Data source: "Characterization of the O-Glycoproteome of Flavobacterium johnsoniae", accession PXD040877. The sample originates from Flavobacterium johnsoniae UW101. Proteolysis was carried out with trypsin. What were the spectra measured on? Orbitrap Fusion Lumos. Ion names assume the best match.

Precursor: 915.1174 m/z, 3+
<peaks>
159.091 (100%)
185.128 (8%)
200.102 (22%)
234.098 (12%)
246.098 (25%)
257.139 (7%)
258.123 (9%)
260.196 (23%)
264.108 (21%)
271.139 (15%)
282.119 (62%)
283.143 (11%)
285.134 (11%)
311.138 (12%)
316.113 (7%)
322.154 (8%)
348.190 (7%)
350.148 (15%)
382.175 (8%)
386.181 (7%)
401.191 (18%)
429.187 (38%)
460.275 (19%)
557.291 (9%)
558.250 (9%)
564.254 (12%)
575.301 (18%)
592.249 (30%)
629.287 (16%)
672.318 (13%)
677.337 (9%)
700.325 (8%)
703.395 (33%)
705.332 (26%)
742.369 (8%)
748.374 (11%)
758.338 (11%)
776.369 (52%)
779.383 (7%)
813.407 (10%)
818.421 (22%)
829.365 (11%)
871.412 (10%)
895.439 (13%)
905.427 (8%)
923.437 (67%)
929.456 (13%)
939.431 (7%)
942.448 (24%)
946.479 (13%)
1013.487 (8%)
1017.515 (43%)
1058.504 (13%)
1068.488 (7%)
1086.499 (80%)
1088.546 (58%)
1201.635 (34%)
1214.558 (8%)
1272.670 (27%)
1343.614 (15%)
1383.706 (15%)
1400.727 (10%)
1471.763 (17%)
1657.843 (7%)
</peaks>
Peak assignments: 159.091: W immonium; 185.128: internal LA; 200.102: internal AQ; 257.139: internal HF-CO; 258.123: internal WA; 260.196: y2+; 264.108: b3-H2O+; 271.139: internal AQA; 282.119: b3+; 283.143: internal FY-CO; 285.134: internal HF; 311.138: internal FY; 316.113: internal DAE; 322.154: internal YW-CO; 348.190: internal YLA; 350.148: internal YW; 382.175: internal AFY; 386.181: internal WAQ; 401.191: a4+; 429.187: b4+; 460.275: y4+; 557.291: y5-H2O+; 564.254: a5+; 575.301: y5+; 592.249: b5+; 677.337: a6+; 703.395: y6+; 705.332: b6+; 748.374: a7+; 776.369: b7+; 818.421: y7+; 895.439: a8+; 905.427: b8-H2O+; 923.437: b8+; 929.456: y8-NH3+; 946.479: y8+; 1017.515: y9+; 1058.504: a9+; 1068.488: b9-H2O+; 1086.499: b9+; 1088.546: y10+; 1201.635: y11+; 1272.670: y12+; 1343.614: b11+; 1383.706: y13-NH3+; 1400.727: y13+; 1471.763: y14+; 1657.843: y15+
Candidate: GSHFYLAFYWAQALAAQDKDAELK, probability 0.99
PTMs: none
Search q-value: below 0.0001
Taxon: Flavobacterium johnsoniae